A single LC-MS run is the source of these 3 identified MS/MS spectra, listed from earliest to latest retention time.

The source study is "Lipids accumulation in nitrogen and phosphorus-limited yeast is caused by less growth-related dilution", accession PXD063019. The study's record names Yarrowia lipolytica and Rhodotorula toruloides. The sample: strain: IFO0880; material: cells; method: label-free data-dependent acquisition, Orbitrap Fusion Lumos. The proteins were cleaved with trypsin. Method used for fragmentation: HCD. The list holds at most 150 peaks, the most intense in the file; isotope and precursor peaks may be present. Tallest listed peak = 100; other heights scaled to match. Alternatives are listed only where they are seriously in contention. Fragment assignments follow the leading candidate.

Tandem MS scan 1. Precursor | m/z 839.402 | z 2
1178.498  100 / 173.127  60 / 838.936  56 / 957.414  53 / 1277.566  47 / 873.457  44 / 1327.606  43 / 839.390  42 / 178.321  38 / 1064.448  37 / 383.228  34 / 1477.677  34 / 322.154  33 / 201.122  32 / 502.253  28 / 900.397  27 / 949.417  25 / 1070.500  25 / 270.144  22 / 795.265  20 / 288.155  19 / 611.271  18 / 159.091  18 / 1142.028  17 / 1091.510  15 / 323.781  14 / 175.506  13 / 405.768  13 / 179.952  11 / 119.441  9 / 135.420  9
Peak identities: 949.417 [y8]; 1064.448 [y9]; 1178.498 [y10]; 1277.566 [y11]; 1477.677 [y13]; 201.122 [b2]; 288.155 [b3]; 270.144 [b3-H2O]; 383.228 [b4-H2O]; 173.127 [a2]
Top candidate: TVSLVNDGEEMQLDK
Confidence in the match: probable, 90%
Calculated monoisotopic mass: 1676.7927 Da
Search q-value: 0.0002
From protein: Proteophosphoglycan ppg4 (FGENESH: predicted gene_1.511, A0A0K3C826)
Taxon: Rhodotorula toruloides
Residues the ladder does not order: T1-V2, G8-K15

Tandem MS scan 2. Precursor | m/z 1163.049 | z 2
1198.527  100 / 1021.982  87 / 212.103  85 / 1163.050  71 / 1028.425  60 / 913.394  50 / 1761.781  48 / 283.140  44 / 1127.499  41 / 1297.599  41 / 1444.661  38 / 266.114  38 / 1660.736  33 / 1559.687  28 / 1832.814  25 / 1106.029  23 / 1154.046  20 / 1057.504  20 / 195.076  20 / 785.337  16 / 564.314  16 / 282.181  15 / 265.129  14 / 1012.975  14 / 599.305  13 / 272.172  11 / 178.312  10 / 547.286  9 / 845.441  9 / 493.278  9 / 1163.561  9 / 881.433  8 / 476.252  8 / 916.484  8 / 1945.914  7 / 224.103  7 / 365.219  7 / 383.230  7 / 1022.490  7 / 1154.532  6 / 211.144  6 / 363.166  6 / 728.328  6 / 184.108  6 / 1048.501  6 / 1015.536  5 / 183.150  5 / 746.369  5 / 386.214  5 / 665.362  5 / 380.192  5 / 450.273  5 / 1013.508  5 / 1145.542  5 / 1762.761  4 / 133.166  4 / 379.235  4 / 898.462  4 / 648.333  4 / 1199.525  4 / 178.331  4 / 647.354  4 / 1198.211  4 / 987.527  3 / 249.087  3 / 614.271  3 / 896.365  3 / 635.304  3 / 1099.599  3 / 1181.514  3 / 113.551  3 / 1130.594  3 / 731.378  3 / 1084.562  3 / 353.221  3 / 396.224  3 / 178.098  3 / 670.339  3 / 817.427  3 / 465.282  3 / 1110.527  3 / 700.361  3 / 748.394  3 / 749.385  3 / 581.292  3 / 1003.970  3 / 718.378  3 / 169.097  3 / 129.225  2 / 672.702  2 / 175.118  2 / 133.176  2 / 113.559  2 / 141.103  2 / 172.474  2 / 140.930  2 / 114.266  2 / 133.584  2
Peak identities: 175.118 [y1]; 272.172 [y2]; 386.214 [y3]; 614.271 [y4]; 785.337 [y6]; 913.394 [y7]; 1028.425 [y8]; 1127.499 [y9]; 1198.527 [y10]; 1297.599 [y11]; 1444.661 [y12]; 1559.687 [y13]; 1660.736 [y14]; 1761.781 [y15]; 1832.814 [y16]; 1945.914 [y17]; 1021.982 [y18^2]; 1057.504 [y19^2]; 1106.029 [y20^2]; 212.103 [b2]; 283.140 [b3]; 380.192 [b4]; 493.278 [b5]; 564.314 [b6]; 665.362 [b7]; 881.433 [b9]; 896.365 [y7-NH3]; 1012.975 [y18-H2O^2]; 1048.501 [y19-H2O^2]; 195.076 [b2-NH3]; 265.129 [b3-H2O]; 266.114 [b3-NH3]; 363.166 [b4-NH3]; 476.252 [b5-NH3]; 547.286 [b6-NH3]; 647.354 [b7-H2O]; 648.333 [b7-NH3]; 748.394 [b8-H2O]; 749.385 [b8-NH3]; 184.108 [a2]; 465.282 [a5]; 1154.046 [parent-H2O^2]; 1154.532 [parent-NH3^2]; 1163.050 [parent^2]; 141.103 [int(PA-CO)]; 169.097 [int(PA)]; 183.150 [int(PL-CO)]; 211.144 [int(PL)]; 282.181 [int(APL)]; 353.221 [int(APLA)]; 379.235 [int(PAPL)]; 383.230 [int(PLAT)]; 450.273 [int(PAPLA)]; 599.305 [int(PLATTD)]; 1022.490 [y18^2 isotope]; 1163.561 [parent^2 isotope]; 1199.525 [y10 isotope]
Top candidate: NPAPLATTDFVAVDQGNC[+125.0477]NPR
Confidence in the match: secure, 99%
Calculated monoisotopic mass: 2324.0855 Da
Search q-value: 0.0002
Residues the ladder does not order: G16-N17

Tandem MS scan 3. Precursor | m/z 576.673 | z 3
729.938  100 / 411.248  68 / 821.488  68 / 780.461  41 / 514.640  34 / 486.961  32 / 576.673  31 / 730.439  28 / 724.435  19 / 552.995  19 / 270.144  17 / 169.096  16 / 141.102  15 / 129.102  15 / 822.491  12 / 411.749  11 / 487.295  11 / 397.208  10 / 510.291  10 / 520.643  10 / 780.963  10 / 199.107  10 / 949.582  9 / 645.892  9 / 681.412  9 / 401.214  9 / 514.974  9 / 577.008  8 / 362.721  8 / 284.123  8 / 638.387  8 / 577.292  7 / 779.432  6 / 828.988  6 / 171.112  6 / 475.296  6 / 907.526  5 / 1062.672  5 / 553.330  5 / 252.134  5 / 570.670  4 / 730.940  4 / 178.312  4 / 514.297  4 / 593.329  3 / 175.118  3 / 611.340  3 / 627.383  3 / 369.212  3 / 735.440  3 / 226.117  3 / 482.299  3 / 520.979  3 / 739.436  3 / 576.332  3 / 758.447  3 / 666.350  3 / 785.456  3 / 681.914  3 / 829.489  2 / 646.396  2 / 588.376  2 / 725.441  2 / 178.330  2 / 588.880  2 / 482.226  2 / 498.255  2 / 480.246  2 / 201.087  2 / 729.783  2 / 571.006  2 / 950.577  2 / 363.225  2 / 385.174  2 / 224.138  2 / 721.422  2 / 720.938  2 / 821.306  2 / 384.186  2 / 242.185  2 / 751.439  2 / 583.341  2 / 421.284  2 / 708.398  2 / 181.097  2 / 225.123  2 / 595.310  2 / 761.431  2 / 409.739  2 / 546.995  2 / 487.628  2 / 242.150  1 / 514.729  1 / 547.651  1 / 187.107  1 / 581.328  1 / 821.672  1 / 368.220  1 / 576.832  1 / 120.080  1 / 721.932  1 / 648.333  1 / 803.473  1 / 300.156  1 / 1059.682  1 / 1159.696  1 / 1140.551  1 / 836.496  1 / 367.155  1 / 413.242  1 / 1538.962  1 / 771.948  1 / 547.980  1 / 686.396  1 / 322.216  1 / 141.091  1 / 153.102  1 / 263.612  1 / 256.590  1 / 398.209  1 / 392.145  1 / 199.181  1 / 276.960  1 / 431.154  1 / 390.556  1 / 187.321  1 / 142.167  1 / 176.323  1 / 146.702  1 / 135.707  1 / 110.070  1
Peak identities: 175.118 [y1]; 401.214 [y3]; 514.297 [y4]; 627.383 [y5]; 724.435 [y6]; 362.721 [y6^2]; 821.488 [y7]; 411.248 [y7^2]; 949.582 [y8]; 475.296 [y8^2]; 1062.672 [y9]; 588.376 [y10^2]; 645.892 [y11^2]; 681.412 [y12^2]; 729.938 [y13^2]; 486.961 [y13^3]; 780.461 [y14^2]; 520.643 [y14^3]; 828.988 [y15^2]; 552.995 [y15^3]; 169.096 [b2]; 270.144 [b3]; 666.350 [b7]; 779.432 [b8]; 907.526 [b9]; 384.186 [y3-NH3]; 803.473 [y7-H2O]; 720.938 [y13-H2O^2]; 721.422 [y13-NH3^2]; 771.948 [y14-NH3^2]; 252.134 [b3-H2O]; 648.333 [b7-H2O]; 141.102 [a2]; 242.150 [a3]; 751.439 [a8]; 570.670 [parent-H2O^3]; 576.673 [parent^3]; 171.112 [int(PT-CO)]; 181.097 [int(PT-H2O)]; 199.107 [int(PT)]; 242.185 [int(LK)]; 284.123 [int(PAD)]; 300.156 [int(ADL)]; 385.174 [int(TPAD)]; 397.208 [int(PADL)]; 413.242 [int(ADLL)]; 421.284 [int(PPLL)]; 482.226 [int(PTPAD)]; 510.291 [int(PADLL)]; 595.310 [int(PTPADL)]; 638.387 [int(PADLLK)]; 363.225 [y6^2 isotope]; 398.209 [int(PADL) isotope]; 411.749 [y7^2 isotope]; 487.295 [y13^3 isotope]; 487.628 [y13^3 2nd isotope]; 520.979 [y14^3 isotope]; 553.330 [y15^3 isotope]; 571.006 [parent-H2O^3 isotope]; 577.008 [parent^3 isotope]; 588.880 [y10^2 isotope]; 646.396 [y11^2 isotope]; 681.914 [y12^2 isotope]; 725.441 [y6 isotope]; 730.439 [y13^2 isotope]; 730.940 [y13^2 2nd isotope]; 780.963 [y14^2 isotope]; 822.491 [y7 isotope]; 829.489 [y15^2 isotope]; 950.577 [y8 isotope]
Top candidate: APTPADLLKPPLLPER
Confidence in the match: secure, 99%
Calculated monoisotopic mass: 1726.9982 Da
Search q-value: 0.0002
Residues the ladder does not order: P14-E15